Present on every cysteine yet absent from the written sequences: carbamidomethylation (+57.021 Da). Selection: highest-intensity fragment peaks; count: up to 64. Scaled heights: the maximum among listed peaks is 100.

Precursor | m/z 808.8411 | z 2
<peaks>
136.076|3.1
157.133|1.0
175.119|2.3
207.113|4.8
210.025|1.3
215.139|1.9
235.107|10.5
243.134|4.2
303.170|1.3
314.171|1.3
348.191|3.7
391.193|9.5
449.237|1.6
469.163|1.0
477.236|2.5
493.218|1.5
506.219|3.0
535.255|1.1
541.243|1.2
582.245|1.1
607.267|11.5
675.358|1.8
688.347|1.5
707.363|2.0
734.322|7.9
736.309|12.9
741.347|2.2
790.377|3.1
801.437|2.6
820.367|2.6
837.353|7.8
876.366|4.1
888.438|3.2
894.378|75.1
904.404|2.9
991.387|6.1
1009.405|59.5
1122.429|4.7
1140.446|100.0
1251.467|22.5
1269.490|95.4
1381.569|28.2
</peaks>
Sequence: YAIEMDGTETDSER, 0.99
Formula: C65H101N17O29S | Theoretical neutral mass: 1615.6672 Da | Precursor error: +0.3 ppm | Cleavages seen: 11 of 13 | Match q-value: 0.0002 | From protein: 4-hydroxy-3-methylbut-2-en-1-yl diphosphate synthase (ferredoxin), chloroplastic (PPAR00522_LOCUS323, A0A7S0ULX5) | Residues whose order the peaks leave open: Y1-A2, S12-E13
Explained peaks: 136.076 -> imm(Y), 175.119 -> y1, 207.113 -> a2, 215.139 -> int IE-CO, 235.107 -> b2, 243.134 -> int IE, 314.171 -> int AIE, 348.191 -> b3, 391.193 -> y3, 449.237 -> a4, 477.236 -> b4, 506.219 -> y4, 607.267 -> y5, 736.309 -> y6, 837.353 -> y7, 876.366 -> y8-H2O, 894.378 -> y8, 991.387 -> y9-H2O, 1009.405 -> y9, 1122.429 -> y10-H2O, 1140.446 -> y10, 1251.467 -> y11-H2O, 1269.490 -> y11

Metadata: Species of origin: Polytomella sp. SAG 198.80. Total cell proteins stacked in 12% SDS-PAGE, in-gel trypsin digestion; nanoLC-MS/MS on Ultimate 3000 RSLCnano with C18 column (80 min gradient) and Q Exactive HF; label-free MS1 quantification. Experimental condition: strain: SAG 198.80; material: cells; medium: HAP medium with acetate (1 gC/L); time: exponential growth phase. For digestion, trypsin was used. The peptides were measured on Q Exactive HF.